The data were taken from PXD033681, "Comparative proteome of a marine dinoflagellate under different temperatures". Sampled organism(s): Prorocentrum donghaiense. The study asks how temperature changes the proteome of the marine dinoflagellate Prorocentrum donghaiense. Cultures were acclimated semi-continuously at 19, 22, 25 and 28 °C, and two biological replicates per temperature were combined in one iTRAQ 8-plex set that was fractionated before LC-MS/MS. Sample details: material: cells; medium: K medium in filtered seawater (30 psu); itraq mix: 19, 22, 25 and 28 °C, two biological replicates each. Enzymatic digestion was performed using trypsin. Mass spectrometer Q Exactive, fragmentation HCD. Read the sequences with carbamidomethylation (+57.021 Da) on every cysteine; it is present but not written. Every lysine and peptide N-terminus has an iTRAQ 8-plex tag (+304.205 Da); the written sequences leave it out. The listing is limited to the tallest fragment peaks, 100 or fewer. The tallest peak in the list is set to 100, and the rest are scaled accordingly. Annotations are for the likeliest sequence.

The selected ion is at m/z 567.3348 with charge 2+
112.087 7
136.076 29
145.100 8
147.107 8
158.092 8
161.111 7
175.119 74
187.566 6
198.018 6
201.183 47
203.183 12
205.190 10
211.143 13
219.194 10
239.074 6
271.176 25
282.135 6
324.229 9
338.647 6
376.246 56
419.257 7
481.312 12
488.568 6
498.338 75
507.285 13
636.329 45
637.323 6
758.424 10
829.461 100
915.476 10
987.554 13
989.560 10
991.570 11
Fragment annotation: 175.12 is y1 +R; 498.34 is y4 +PLL; 758.42 is y6 +ME; 376.25 is b1 +A; 507.29 is b2 +M; 636.33 is b3 +E; 158.09 is y1-NH3; 271.18 is y2-NH3; 481.31 is y4-NH3; 211.14 is int(PL); 324.23 is int(PLL); 112.09 is immonium R-NH3
Top hit: AMEPLLR
Confidence: 80%
Other candidates: other (confidence 20%)